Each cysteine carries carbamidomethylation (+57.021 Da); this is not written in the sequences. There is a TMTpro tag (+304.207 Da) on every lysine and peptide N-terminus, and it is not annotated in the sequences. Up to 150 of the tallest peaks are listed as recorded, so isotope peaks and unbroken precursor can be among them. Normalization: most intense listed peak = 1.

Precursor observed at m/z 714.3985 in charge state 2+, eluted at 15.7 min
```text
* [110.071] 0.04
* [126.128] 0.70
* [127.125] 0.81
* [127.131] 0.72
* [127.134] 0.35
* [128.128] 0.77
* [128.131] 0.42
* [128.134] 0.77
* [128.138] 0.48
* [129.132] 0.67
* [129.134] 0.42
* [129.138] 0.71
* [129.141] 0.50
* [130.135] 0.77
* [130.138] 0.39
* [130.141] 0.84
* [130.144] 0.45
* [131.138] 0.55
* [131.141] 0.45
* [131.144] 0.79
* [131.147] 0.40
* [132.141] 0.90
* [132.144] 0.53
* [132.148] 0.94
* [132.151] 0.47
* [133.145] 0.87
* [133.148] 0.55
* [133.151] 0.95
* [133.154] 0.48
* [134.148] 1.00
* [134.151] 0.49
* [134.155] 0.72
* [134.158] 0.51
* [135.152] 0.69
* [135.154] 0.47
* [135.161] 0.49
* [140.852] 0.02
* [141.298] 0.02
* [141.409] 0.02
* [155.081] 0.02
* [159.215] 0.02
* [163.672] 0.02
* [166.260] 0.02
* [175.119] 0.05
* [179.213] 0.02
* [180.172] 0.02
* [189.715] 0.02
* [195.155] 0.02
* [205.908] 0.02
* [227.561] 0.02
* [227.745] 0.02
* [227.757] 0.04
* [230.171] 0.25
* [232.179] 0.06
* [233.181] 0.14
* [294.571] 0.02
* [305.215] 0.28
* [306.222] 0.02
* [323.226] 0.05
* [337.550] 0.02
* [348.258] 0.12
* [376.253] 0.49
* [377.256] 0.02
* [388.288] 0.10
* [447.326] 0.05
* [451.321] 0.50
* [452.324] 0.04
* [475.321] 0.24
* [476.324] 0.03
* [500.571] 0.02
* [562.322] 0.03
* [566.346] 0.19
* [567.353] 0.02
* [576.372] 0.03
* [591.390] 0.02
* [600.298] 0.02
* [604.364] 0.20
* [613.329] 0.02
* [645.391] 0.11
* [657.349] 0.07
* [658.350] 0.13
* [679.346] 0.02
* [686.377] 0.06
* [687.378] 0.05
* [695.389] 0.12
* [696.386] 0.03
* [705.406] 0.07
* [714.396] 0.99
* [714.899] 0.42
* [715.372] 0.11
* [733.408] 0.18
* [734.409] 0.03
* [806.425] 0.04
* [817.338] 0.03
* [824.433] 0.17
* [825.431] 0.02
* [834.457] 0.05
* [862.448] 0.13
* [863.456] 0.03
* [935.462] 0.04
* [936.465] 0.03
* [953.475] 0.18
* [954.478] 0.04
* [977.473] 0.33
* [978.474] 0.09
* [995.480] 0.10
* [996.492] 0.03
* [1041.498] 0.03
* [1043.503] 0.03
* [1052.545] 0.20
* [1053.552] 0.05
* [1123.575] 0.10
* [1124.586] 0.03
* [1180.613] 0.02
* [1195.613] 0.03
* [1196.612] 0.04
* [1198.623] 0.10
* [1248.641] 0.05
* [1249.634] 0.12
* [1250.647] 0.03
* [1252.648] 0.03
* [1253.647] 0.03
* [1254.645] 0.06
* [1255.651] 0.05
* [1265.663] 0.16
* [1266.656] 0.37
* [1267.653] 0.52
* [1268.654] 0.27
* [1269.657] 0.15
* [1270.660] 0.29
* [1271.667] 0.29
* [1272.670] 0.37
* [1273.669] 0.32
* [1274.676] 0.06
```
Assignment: AVEEEDK
How sure: very high
PTMs: only the fixed ones; Elemental formula: C49[13C]14H104N10[15N]4O22; Intensity explained: 83%; Backbone bonds with an ion: 6 of 6; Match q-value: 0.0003; Protein match: 26S proteasome non-ATPase regulatory subunit 14 (PSMD14, O00487); Organism: Homo sapiens; Precursor neutral mass: 1426.782 Da
Fragment assignments: 451.321 y_1, 566.346 y_2, 695.389 y_3, 824.433 y_4, 953.475 y_5, 1052.545 y_6, 376.253 b_1, 475.321 b_2, 604.364 b_3, 733.408 b_4, 862.448 b_5, 977.473 b_6, 806.425 y_4-H2O, 935.462 y_5-H2O, 348.258 a_1, 447.326 a_2, 576.372 a_3, 705.406 a_4, 834.457 a_5, 714.396 parent++, 305.215 cleaved tag, 126.128 tag reporter, 127.125 tag reporter, 127.131 tag reporter, 127.134 tag reporter, 128.128 tag reporter, 128.131 tag reporter, 128.134 tag reporter, 128.138 tag reporter, 129.132 tag reporter, 129.134 tag reporter, 129.138 tag reporter, 129.141 tag reporter, 130.135 tag reporter, 130.138 tag reporter, 130.141 tag reporter, 130.144 tag reporter, 131.138 tag reporter, 131.141 tag reporter, 131.144 tag reporter, 131.147 tag reporter, 132.141 tag reporter, 132.144 tag reporter, 132.148 tag reporter, 132.151 tag reporter, 133.145 tag reporter, 133.148 tag reporter, 133.151 tag reporter, 133.154 tag reporter, 134.148 tag reporter, 134.151 tag reporter, 134.155 tag reporter, 134.158 tag reporter, 135.152 tag reporter, 135.154 tag reporter, 135.161 tag reporter, 306.222 cleaved tag M+1, 377.256 b_1 M+1, 452.324 y_1 M+1, 476.324 b_2 M+1, 567.353 y_2 M+1, 696.386 y_3 M+1, 714.899 parent++ M+1, 734.409 b_4 M+1, 825.431 y_4 M+1, 863.456 b_5 M+1, 936.465 y_5-H2O M+1, 954.478 y_5 M+1, 978.474 b_6 M+1, 1053.552 y_6 M+1

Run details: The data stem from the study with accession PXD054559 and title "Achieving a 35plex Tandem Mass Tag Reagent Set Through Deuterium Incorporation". This sample is of Homo sapiens origin. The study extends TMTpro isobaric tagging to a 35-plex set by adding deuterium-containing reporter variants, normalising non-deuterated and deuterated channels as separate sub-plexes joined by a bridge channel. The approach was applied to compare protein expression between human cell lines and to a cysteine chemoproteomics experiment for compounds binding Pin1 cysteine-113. Recorded for this sample: material: cells. The peptides result from digestion with trypsin. Method used for fragmentation: HCD.